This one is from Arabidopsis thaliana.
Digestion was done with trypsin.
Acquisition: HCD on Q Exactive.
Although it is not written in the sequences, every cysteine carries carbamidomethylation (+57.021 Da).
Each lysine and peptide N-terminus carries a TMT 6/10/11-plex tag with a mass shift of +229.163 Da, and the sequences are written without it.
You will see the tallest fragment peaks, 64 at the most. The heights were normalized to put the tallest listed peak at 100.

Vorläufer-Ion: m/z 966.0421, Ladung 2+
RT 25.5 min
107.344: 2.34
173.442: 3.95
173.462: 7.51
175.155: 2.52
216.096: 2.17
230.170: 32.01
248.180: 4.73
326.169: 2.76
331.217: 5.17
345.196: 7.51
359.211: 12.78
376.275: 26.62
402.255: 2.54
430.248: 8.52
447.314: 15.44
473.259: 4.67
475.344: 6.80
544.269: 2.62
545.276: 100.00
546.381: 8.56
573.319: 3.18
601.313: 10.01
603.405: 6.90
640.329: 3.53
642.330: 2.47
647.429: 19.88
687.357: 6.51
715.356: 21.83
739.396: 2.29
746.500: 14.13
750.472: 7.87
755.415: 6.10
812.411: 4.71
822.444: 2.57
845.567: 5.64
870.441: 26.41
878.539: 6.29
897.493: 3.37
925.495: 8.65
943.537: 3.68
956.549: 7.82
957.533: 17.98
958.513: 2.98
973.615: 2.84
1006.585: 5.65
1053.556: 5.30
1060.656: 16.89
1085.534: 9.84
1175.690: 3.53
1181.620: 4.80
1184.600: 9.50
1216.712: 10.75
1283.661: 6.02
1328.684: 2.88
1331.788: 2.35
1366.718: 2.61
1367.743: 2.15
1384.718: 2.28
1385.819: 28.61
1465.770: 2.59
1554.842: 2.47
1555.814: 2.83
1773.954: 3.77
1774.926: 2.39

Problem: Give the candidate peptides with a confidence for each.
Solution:
1) DQQNPIQQFQVK (secure, 99%)

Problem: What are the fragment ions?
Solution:
| m/z | ion |
|---|---|
| 230.170 | intact tag |
| 345.196 | b1 |
| 376.275 | y1 |
| 473.259 | b2 |
| 475.344 | y2 |
| 573.319 | a3 |
| 601.313 | b3 |
| 603.405 | y3 |
| 715.356 | b4 |
| 750.472 | y4 |
| 812.411 | b5 |
| 878.539 | y5 |
| 925.495 | b6 |
| 957.533 | prec-NH3++ |
| 1006.585 | y6 |
| 1053.556 | b7 |
| 1181.620 | b8 |
| 1216.712 | y8 |
| 1328.684 | b9 |
| 1555.814 | b11 |
Looks chimeric with: EADPLDSQVVTVAK, charge 2, m/z 965.55; its peaks: b2 430.248, y2 447.314, b3 545.276, y3 546.381, b4 642.330, y4 647.429, y5 746.500, b5 755.415, y6 845.567, b6 870.441, y8 1060.656, b8 1085.534, y9 1175.690, b9 1184.600, b10 1283.661, b11 1384.718, y11 1385.819